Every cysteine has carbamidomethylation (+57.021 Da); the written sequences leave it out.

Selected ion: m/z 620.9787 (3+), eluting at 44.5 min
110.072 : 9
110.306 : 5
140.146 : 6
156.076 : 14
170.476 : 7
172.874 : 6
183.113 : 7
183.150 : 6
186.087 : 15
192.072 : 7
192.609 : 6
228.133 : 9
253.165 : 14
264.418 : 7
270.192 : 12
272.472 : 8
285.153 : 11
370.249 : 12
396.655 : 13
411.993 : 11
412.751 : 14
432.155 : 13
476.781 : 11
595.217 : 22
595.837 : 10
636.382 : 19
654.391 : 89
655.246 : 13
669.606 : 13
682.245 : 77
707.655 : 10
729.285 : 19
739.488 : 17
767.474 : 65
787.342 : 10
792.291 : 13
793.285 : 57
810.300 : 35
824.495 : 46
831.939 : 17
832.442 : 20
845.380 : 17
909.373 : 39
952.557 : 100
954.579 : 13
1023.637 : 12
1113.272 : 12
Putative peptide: IRPISSIGQVQSYM(ox)EH
Confidence in the match: very strong, 99%
Mods: oxidation on M14
Molecular formula: C80H129N23O26S
Protein match: Sperm acrosome-associated protein 9 (SPACA9, Q96E40)
Protein positions: 40-55
Annotated peaks: immonium H (110.07); y(1) (156.08); GQ internal (186.09); QV internal (228.13); b(2)-NH3 (253.17); b(2) (270.19); GQV internal (285.15); y(6)-H2O^2 (396.66); b(8)^2 (412.75); y(3) (432.16); b(9)^2 (476.78); y(4) (595.22); b(6)-H2O (636.38); b(6) (654.39); y(5) (682.25); b(7) (767.47); y(6)-H2O (792.29); y(6)-NH3 (793.29); y(6) (810.30); b(8) (824.50); y(7)-CH4SO (845.38); y(7) (909.37); b(9) (952.56)

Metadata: The sample derives from Homo sapiens. Peptides were fragmented with HCD.